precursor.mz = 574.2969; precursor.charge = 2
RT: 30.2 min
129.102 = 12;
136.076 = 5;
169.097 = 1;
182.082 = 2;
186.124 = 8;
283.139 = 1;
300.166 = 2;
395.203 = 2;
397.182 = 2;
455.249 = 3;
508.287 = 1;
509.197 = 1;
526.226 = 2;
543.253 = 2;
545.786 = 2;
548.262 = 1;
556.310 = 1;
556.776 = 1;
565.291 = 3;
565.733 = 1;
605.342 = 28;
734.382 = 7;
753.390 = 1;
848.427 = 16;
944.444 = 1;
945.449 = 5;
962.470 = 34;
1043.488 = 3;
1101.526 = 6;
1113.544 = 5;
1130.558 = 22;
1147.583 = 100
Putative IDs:
1) GKNNEPLRGY, probability 99%
Modifications: none | Chemical formula: C49H78N16O16 | Precursor error: +0.9 ppm | Matched intensity: 81% | Stretches of unproven order: none
Peak identities: 1147.58 (precursor); 962.47 (y8); 605.34 (y5); 848.43 (y7); 186.12 (b2); 734.38 (y6); 945.45 (y8-NH3); 136.08 (imm Y); 565.29 (precursor-H2O++); 455.25 (b8++); 395.20 (y3); 182.08 (y1); 543.25 (b5); 526.23 (b5-NH3); 300.17 (b3); 545.79 (y9++); 397.18 (b4-NH3); 169.10 (b2-NH3); 283.14 (b3-NH3); 508.29 (y4); 753.39 (b7)

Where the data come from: The sample was obtained from Homo sapiens. No protease was added before measurement. The measurements were made on Orbitrap Ascend.